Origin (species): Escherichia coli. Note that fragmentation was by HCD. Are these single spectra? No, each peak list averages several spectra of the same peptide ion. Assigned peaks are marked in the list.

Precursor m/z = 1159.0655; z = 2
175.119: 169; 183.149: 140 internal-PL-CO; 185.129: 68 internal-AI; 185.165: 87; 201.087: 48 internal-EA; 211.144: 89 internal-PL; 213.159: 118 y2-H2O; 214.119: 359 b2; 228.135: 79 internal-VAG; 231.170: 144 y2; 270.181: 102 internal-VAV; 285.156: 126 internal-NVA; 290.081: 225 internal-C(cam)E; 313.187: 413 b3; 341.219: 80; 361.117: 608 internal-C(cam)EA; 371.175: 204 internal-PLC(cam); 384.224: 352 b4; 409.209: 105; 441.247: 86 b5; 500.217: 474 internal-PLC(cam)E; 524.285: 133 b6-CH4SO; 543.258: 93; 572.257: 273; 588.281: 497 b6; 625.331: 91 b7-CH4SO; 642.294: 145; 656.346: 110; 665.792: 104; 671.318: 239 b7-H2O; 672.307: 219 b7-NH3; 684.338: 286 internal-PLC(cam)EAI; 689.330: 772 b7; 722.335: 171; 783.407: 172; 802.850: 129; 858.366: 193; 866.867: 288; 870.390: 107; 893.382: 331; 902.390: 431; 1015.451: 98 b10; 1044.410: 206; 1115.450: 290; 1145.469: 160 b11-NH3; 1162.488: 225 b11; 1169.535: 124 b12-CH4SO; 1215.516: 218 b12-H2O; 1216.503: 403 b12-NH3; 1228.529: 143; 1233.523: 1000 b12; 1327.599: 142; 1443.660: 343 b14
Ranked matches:
- VNVAGM(ox)TPDNM(ox)APLC(cam)EAIVAVL (prob. 99%)
Modified residues: oxidation on M6, oxidation on M11 and carbamidomethylation on C15
Calculated monoisotopic mass: 2316.1164 Da
Bonds covered: 11 of 21
Source protein: Aspartate aminotransferase (aspC, P00509)
Residues: 375-396
Organism: Escherichia coli